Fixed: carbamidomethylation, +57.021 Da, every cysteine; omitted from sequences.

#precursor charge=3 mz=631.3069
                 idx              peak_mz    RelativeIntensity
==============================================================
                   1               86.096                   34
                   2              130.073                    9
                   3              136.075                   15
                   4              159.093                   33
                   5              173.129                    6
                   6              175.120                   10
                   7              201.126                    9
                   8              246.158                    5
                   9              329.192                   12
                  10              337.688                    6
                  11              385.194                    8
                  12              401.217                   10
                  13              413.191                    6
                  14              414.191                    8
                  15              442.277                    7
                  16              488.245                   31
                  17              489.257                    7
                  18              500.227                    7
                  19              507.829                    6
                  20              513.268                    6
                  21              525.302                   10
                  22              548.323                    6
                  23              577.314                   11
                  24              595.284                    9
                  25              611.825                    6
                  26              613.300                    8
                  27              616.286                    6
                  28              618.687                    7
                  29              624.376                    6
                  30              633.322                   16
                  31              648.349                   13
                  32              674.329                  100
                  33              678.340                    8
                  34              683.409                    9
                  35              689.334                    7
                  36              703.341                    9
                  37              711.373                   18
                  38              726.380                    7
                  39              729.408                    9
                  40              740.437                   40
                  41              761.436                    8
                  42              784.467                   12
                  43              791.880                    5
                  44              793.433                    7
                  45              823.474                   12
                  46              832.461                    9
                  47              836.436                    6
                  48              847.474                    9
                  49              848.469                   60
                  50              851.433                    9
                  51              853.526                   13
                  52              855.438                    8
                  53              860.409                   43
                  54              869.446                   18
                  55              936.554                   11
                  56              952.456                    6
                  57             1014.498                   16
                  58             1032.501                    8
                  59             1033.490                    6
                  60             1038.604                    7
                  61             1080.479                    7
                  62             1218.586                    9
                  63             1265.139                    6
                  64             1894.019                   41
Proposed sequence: YASLIYTGYWWSPER (99%)
Molecular formula: C92H122N20O24
Intensity explained: 43%
Bond coverage: 8 of 14
From protein: Argininosuccinate synthase (argG, Q3K7K0)
Residues: 311-325
Taxon: Pseudomonas fluorescens
Neutral mass: 1890.899 Da
Order taken from the database: Y1-Y6, P13-E14
Assignments:
- imm. L/I, 86.096
- imm. Y, 136.075
- imm. W, 159.093
- int. SL-CO, 173.129
- y1, 175.120
- int. SL, 201.126
- y3, 401.217
- y4, 488.245
- y5, 674.329
- b6, 711.373
- b8-H2O, 851.433
- y6, 860.409
- b8, 869.446
- b9-H2O, 1014.498
- b9, 1032.501
- y8, 1080.479
- b10, 1218.586

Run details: Source organism: Pseudomonas fluorescens. Proteolysis was carried out with trypsin. The instrument in this experiment was TripleTOF 6600.